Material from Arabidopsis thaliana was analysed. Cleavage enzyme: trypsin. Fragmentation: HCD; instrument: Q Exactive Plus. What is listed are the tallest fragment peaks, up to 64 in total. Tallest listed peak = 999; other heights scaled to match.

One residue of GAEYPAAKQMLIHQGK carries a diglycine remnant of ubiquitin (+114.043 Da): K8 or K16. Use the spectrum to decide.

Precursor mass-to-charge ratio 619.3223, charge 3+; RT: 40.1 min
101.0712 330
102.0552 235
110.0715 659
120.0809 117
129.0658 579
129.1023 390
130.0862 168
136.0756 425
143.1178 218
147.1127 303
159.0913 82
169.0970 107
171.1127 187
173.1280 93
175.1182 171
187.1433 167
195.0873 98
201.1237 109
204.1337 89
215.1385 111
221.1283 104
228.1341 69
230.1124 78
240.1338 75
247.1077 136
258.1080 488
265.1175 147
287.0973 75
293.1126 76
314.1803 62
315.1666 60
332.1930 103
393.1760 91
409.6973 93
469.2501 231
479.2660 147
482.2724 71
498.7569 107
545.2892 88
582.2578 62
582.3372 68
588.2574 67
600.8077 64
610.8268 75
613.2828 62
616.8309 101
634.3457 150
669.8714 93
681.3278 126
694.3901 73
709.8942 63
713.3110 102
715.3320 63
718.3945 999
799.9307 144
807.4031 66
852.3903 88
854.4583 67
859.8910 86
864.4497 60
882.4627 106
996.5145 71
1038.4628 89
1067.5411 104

Modified at K8: GAEYPAAK[+114.0429]QMLIHQGK. A modification at K8 accounts for y1 at 147.1127, y3 at 332.1930 and y4 at 469.2501, whereas one at K16 does not.

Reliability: very strong, 99%
Fragment annotation: y1 = 147.11, y2 = 204.13, y3 = 332.19, y4 = 469.25, y5 = 582.34, y10++ = 634.35, y11++ = 669.87, y12++ = 718.39, y13++ = 799.93, y14++ = 864.45, b2 = 129.07, b3 = 258.11, y1-H2O = 129.10, y1-NH3 = 130.09, y3-H2O = 314.18, y3-NH3 = 315.17, a2 = 101.07, a3 = 230.11, int PA = 169.10, int PAA = 240.13, int EY-CO = 265.12, int EY = 293.11, int PAAK[+114.0429] = 482.27, immonium E = 102.06, immonium H = 110.07, immonium Y = 136.08